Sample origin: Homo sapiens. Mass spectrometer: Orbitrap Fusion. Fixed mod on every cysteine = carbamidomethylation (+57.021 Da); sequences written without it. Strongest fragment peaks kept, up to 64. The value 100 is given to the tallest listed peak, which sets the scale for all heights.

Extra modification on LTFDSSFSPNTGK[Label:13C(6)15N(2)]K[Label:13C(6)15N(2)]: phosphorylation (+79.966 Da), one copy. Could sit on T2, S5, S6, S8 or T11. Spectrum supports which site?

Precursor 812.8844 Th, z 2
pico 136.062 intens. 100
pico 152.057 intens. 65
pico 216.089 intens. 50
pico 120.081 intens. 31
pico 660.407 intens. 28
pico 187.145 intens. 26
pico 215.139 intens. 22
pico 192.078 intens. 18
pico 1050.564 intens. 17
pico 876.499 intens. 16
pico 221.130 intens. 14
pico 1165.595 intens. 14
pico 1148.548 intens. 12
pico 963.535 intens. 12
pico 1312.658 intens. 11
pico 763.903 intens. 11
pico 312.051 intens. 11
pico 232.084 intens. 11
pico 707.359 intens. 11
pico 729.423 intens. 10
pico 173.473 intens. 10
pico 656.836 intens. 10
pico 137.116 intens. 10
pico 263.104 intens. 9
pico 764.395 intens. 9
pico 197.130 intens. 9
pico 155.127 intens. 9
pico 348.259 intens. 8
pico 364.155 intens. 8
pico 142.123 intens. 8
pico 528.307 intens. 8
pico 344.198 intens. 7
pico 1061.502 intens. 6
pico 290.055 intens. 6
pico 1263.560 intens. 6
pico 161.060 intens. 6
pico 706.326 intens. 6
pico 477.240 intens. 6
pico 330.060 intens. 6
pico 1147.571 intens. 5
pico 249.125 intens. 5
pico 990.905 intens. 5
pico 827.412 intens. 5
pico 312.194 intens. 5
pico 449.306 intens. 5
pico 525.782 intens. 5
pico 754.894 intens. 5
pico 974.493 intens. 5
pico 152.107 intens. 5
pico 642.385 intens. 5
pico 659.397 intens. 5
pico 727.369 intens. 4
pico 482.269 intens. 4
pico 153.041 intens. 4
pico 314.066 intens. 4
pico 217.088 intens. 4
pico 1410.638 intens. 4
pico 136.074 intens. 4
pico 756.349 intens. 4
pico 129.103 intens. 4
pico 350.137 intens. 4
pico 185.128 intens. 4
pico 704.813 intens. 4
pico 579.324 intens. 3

Result: site S8, LTFDSSFS[Phospho]PNTGK[Label:13C(6)15N(2)]K[Label:13C(6)15N(2)]. Take y7 at 827.412 and y8 at 974.493: this evidence fits S8 and not S6. What is seen for y7 at 827.412, y8 at 974.493 and y9 at 1061.502 fits S8 and does not fit S5. Modification at S8 explains y4 at 449.306 and y6 at 660.407; modification at T11 does not.

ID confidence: 0.99
Fragment matches:
120.081 → F immonium
137.116 → y1-H2O
155.127 → y1
187.145 → a2
197.130 → b2-H2O
215.139 → b2
221.130 → internal-TF-CO
249.125 → internal-TF
263.104 → internal-FD
344.198 → b3-H2O
348.259 → y3
350.137 → internal-FDS
364.155 → internal-TFD
449.306 → y4
477.240 → b4
482.269 → y9-H3PO4^2
525.782 → y10-H3PO4^2
642.385 → y6-H2O
656.836 → y12-H3PO4^2
660.407 → y6
707.359 → y13-H3PO4^2
729.423 → y7-H3PO4
756.349 → y13^2
763.903 → parent-H3PO4^2
764.395 → parent-H3PO4^2 M+1
827.412 → y7
876.499 → y8-H3PO4
963.535 → y9-H3PO4
974.493 → y8
1050.564 → y10-H3PO4
1061.502 → y9
1148.548 → y10
1165.595 → y11-H3PO4
1263.560 → y11
1312.658 → y12-H3PO4
1410.638 → y12